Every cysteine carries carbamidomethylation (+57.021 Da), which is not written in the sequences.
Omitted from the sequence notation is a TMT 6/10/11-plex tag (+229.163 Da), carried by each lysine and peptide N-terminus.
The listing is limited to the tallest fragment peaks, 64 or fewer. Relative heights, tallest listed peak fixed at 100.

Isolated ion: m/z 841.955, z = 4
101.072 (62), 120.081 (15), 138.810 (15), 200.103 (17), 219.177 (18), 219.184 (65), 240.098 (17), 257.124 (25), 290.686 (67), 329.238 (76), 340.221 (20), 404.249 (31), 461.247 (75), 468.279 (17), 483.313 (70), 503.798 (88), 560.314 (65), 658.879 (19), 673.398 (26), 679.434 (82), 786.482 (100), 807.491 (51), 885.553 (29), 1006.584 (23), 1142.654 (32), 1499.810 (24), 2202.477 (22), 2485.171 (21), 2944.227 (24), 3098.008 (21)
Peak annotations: 461.247 y_5, 560.314 y_6, 673.398 y_7, 786.482 y_8, 885.553 y_9, 1142.654 y_11, 1499.810 y_14, 329.238 b_1, 483.313 b_3, 679.434 b_5, 807.491 b_6, 1006.584 b_8, 200.103 internal QA, 257.124 internal QQ, 101.072 Imm-Q
Potential peptides: {"VPGPVQQALQSAEMSLDEIEQVILVGGATR": 0.90}
Chemical formula: C143[13C]4H247N38[15N]O48S; Calculated mass: 3363.7911 Da; Matched intensity: 62%; Observed mass: 3363.791 Da; Order not fixed by the main ion series: P2-G3, P4-V5, Q7-A8, L9-L16, D17-I19, E20-Q21, G26-R30

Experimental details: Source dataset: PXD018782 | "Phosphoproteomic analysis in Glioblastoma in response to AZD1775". The sample was taken from Homo sapiens. Enzyme used for proteolysis: trypsin. How were the ions fragmented? By HCD.